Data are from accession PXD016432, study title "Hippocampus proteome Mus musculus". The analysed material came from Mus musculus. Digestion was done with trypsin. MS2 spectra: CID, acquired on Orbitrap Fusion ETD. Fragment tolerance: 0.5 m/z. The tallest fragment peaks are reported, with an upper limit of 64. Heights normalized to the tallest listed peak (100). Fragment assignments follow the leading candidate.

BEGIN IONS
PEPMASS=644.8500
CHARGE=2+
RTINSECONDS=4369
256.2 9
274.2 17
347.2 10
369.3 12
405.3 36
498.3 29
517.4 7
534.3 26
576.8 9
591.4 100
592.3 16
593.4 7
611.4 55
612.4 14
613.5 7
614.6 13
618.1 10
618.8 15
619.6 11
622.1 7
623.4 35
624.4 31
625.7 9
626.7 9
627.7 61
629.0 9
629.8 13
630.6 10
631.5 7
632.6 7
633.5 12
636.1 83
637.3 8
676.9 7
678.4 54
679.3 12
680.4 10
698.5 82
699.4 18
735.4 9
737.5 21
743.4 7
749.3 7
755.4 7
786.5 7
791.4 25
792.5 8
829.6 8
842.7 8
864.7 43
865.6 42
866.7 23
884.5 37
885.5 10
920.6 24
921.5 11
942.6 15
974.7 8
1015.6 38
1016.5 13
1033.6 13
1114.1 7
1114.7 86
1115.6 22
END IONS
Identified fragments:
* 274.2 = y2
* 405.3 = y3
* 534.3 = y4
* 591.4 = y5
* 678.4 = y6
* 791.4 = y7
* 920.6 = y8
* 1033.6 = y9
* 256.2 = b2
* 369.3 = b3
* 498.3 = b4
* 611.4 = b5
* 698.5 = b6
* 755.4 = b7
* 884.5 = b8
* 1015.6 = b9
* 1114.7 = b10
* 737.5 = b7-H2O
* 636.1 = precursor-H2O^2+
* 592.3 = y5 isotope
* 612.4 = b5 isotope
* 679.3 = y6 isotope
* 699.4 = b6 isotope
* 792.5 = y7 isotope
* 885.5 = b8 isotope
* 921.5 = y8 isotope
* 1016.5 = b9 isotope
Call: (carb)-LVLELSGEMVR (confidence 0.90)
Elemental formula: C55H97N15O18S
Calculated mass: 1287.6857 Da
Error: -0.2 ppm
Bond coverage: 9 of 10
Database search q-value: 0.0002
Protein's organism: Mus musculus